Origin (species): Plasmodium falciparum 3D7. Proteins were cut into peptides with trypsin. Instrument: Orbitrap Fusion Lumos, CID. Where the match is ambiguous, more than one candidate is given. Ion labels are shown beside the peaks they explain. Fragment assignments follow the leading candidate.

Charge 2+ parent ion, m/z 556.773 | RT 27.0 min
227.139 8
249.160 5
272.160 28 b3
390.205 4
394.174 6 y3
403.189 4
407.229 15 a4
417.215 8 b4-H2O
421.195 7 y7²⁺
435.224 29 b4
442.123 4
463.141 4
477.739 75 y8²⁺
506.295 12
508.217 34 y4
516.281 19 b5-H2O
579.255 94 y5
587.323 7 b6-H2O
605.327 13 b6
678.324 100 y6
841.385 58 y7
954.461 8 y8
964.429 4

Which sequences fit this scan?
#1 SALYVANC[Carbamidomethyl]SK (high)